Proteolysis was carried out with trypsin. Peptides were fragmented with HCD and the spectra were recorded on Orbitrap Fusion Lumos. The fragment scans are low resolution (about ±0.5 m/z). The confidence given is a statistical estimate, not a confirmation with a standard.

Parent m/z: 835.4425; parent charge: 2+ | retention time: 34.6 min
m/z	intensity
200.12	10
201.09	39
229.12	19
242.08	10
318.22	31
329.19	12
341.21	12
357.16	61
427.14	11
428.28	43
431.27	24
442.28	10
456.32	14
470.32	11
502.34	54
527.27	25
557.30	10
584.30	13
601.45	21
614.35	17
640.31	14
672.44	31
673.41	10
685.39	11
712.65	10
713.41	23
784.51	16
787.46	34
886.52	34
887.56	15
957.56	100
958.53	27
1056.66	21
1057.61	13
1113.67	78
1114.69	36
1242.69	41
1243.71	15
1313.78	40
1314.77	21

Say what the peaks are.
- y3 +GNK, 318.22
- y4 +I, 431.27
- y5 +A, 502.34
- y6 +V, 601.45
- y7 +A, 672.44
- y8 +D, 787.46
- y9 +V, 886.52
- y10 +A, 957.56
- y11 +V, 1056.66
- y12 +G, 1113.67
- y13 +E, 1242.69
- y14 +A, 1313.78
- b2 +DL, 229.12
- b3 +Q, 357.16
- b4 +A, 428.28
- b5 +E, 557.30
- b6 +G, 614.35
- b7 +V, 713.41
- b8 +A, 784.51
- y6-NH3, 584.30
- y10-H2O(2+), 470.32
- y15-H2O(2+), 712.65
- a2, 201.09
- a3, 329.19
- a7, 685.39
- y7 13C, 673.41
- y9 13C, 887.56
- y10 13C, 958.53
- y11 13C, 1057.61
- y12 13C, 1114.69
- y13 13C, 1243.71
- y14 13C, 1314.77

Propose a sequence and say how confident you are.
DLQAEGVAVDAVAIGNK [very high]